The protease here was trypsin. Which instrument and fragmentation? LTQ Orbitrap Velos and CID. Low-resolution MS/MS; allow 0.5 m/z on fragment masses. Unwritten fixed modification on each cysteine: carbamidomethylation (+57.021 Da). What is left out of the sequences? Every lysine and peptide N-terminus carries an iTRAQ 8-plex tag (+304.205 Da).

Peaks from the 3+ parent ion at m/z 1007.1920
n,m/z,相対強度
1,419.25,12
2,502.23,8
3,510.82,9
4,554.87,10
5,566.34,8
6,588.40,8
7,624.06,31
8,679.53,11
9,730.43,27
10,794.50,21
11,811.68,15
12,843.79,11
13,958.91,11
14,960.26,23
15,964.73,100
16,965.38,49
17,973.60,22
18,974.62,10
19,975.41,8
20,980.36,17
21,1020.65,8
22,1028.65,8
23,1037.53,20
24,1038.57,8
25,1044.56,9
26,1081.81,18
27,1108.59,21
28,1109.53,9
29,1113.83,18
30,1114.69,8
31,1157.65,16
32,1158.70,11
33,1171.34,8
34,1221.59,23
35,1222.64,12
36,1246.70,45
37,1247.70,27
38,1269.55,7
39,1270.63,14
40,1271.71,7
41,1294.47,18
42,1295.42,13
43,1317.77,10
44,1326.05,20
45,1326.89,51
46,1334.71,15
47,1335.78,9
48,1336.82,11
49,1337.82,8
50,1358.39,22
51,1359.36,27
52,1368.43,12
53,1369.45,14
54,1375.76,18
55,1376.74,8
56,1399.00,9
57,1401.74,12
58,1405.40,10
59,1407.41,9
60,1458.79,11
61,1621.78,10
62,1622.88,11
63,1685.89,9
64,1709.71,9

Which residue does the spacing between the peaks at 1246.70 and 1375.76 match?
The interval measures 129.06 and matches glutamate (E), residue mass 129.04.

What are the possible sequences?
NM[Oxidation]IDAGDALIYM[Oxidation]EPEKQVVSR
Estimated probability: 99%

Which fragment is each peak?
1246.70: y8; 624.06: y8(2+); 1247.70: y8 M+1; 1221.59: b9; 1108.59: b8; 794.50: b4; 1037.53: b7; 1113.83: y17(2+); 1375.76: y9; 1334.71: b10; 1222.64: b9 M+1; 419.25: b1; 843.79: y11(2+); 1685.89: y11; 510.82: y6(2+); 1335.78: b10 M+1; 1109.53: b8 M+1; 1376.74: y9 M+1; 1171.34: y18(2+); 588.40: y5; 566.34: b2; 1038.57: b7 M+1; 1020.65: y6